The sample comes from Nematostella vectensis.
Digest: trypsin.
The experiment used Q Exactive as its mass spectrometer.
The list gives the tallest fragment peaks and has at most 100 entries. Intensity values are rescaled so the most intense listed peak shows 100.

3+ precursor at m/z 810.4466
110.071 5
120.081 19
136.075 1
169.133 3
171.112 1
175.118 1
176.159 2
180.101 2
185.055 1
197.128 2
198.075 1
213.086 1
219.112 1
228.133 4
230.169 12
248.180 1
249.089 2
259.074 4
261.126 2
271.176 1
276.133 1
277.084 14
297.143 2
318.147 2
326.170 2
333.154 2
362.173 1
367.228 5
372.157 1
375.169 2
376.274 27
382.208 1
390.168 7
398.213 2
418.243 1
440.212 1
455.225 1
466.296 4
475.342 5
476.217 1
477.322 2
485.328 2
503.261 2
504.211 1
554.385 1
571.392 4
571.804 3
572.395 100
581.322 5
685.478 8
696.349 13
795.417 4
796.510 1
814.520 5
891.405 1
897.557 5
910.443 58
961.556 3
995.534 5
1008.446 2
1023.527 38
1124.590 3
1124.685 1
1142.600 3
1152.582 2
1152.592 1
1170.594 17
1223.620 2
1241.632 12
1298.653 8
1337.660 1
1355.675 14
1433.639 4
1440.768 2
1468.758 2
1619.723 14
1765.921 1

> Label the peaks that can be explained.
y1+: 376.27
y2+: 475.34
y3+: 572.40
y4+: 685.48
y5+: 814.52
y6+: 961.56
b1+: 367.23
b2+: 466.30
b3+: 581.32
b4+: 696.35
b5+: 795.42
b5++: 398.21
b6+: 910.44
b7+: 1023.53
b8+: 1170.59
b9+: 1241.63
b10+: 1298.65
b11+: 1355.68
b12+: 1468.76
y3-H2O+: 554.39
y5-H2O+: 796.51
y6-CH4SO+: 897.56
y9-CH4SO+: 1124.69
b7-H2O++: 503.26
b8-H2O+: 1152.59
b9-H2O+: 1223.62
b11-H2O+: 1337.66
a7+: 995.53
a8+: 1142.60
a12+: 1440.77
int. PV-CO: 169.13
int. GI: 171.11
int. PV: 197.13
int. FA: 219.11
int. GGI: 228.13
int. M[Oxidation]E-CO: 249.09
int. M[Oxidation]E-H2O: 259.07
int. IM[Oxidation]: 261.13
int. FAG: 276.13
int. M[Oxidation]E: 277.08
int. GIM[Oxidation]: 318.15
int. FAGG: 333.15
int. IM[Oxidation]E-H2O: 372.16
int. GGIM[Oxidation]: 375.17
int. IM[Oxidation]E: 390.17
immonium H: 110.07
immonium F: 120.08
intact tag: 230.17

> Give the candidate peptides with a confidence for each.
[TMT6plex]-HVDDVDLFAGGIM[Oxidation]EIPVK[TMT6plex]
Probability correct: 99%
Alternative assignments: n/a

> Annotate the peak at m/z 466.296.
The signal at m/z 466.296 corresponds to b2+, namely the first 2 residues (HV), charge 1+.

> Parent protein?
Uncharacterized protein (NEMVEDRAFT_v1g142064, A7T1P5), residues 447 to 464.